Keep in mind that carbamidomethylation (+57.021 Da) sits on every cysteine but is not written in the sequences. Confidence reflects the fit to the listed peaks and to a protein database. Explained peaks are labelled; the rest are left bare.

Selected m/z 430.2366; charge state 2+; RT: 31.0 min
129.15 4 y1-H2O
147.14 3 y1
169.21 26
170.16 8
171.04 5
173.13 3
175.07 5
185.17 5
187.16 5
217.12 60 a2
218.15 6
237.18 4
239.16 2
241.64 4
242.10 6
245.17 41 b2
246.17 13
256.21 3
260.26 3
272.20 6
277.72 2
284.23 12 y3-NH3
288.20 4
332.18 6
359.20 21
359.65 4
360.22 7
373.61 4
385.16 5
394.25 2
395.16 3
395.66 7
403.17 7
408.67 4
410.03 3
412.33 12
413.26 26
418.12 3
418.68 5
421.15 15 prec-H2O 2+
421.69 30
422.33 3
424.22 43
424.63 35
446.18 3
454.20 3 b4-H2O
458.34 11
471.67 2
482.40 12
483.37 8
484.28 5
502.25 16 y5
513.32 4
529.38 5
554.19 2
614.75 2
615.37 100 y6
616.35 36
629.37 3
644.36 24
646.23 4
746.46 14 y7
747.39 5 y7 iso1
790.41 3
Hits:
1. IMINSGPK: good
Modified residues: none
Error: -5.4 ppm
Intensity explained: 37%
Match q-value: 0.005
Protein: Cilia- and flagella-associated protein 52 (AB1Y20_020714, A0AB34JYV6)
Protein positions: 233-240
Observed mass: 858.459 Da
Stretches of unproven order: N4-P7

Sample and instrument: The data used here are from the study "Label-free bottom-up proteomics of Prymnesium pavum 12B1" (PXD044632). The sample material stems from Prymnesium parvum. Sample conditions: strain: 12B1; material: lyophilized cell pellet; extract: tryptic peptides (urea/SDS lysate). The proteins underwent trypsin digestion. Peptides were fragmented with CID and the spectra were recorded on Orbitrap Fusion. Fragments were measured at unit resolution, so match them within 0.5 m/z.